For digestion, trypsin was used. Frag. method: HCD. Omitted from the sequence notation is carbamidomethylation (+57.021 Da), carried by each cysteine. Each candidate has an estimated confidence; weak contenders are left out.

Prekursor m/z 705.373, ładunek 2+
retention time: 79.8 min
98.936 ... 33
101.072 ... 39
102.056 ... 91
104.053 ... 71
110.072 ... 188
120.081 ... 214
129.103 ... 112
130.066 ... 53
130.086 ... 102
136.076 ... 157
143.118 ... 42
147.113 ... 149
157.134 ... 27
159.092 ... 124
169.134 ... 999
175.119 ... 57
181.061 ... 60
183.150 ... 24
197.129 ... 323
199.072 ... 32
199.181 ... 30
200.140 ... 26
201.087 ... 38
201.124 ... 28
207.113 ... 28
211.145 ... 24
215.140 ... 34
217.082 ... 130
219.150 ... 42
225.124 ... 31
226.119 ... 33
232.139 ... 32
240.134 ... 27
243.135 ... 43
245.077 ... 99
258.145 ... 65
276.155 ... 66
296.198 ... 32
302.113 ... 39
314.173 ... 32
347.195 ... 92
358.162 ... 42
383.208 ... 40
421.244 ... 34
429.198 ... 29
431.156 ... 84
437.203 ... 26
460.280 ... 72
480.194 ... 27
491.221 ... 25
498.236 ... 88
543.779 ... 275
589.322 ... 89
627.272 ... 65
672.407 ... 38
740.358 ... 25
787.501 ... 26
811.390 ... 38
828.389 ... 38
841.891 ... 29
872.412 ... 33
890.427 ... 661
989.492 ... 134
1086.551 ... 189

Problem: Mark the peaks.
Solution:
  147.11 y1 +K
  276.16 y2 +E
  347.20 y3 +A
  460.28 y4 +L
  589.32 y5 +E
  890.43 y7 +WD
  989.49 y8 +V
  1086.55 y9 +P
  543.78 y9²⁺
  225.12 b2 +(pyro)-QL
  421.24 b4 +VP
  129.10 y1-H2O
  130.09 y1-NH3
  258.15 y2-H2O
  872.41 y7-H2O
  437.20 y7-NH3²⁺
  207.11 b2-H2O
  197.13 a2
  296.20 a3
  201.09 internal AE
  215.14 internal EL-CO
  217.08 internal DE-CO
  243.14 internal EL
  245.08 internal DE
  302.11 internal WD
  314.17 internal ELA
  358.16 internal DEL
  383.21 internal PVW
  429.20 internal DELA
  431.16 internal WDE
  498.24 internal PVWD
  740.36 internal PVWDEL
  101.07 imm. Q
  102.06 imm. E
  159.09 imm. W

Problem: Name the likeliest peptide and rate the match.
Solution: (pyro)-QLVPVWDELAEK [very strong]

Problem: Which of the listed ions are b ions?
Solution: b2 and b4.

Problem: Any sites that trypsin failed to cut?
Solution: The peptide contains none.

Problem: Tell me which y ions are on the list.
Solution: y1, y2, y3, y4, y5, y7, y8 and y9.

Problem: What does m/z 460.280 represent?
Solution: The m/z 460.280 peak is y4, meaning the last 4 residues (LAEK), charge 1+.